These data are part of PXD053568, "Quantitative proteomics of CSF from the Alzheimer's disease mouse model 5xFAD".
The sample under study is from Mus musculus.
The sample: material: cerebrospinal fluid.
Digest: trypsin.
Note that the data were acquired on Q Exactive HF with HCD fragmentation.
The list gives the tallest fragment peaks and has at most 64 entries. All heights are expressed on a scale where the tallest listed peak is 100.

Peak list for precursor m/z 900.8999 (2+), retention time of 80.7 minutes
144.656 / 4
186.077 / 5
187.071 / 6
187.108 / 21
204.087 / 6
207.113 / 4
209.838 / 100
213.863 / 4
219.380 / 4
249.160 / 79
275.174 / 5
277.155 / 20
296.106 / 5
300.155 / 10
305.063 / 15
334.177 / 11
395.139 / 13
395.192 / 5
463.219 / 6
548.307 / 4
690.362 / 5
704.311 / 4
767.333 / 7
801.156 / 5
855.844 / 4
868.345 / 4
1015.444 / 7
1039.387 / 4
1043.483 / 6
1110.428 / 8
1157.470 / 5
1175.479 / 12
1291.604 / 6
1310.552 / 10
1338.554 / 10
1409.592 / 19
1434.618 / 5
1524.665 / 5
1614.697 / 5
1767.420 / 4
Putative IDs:
* YIGELDQSHFTC(+57.02)YAP, probable
PTMs: carbamidomethylation on C12
Chemical formula: C81H113N19O26S
Calculated mass: 1799.7825 Da
Precursor mass error: +1.5 ppm
Intensity explained: 41%
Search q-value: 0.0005
From protein: Leucine-rich repeat-containing protein 4B (Lrrc4b, P0C192)
Residues: 352-366
Cleavage: one end was not made by the enzyme
Order taken from the database: Y1-I2, L5-H9, F10-T11, C12-Y13, A14-P15
Peak annotations: a_2 at 249.160 | y_2 at 187.108 | b_2 at 277.155 | internal C(+57.02)YA at 395.139 | b_3 at 334.177 | internal IGE at 300.155 | b_11 at 1291.604 | b_9 at 1043.483 | b_4 at 463.219 | b_12-NH3 at 1434.618 | y_13 at 1524.665 | b_13 at 1614.697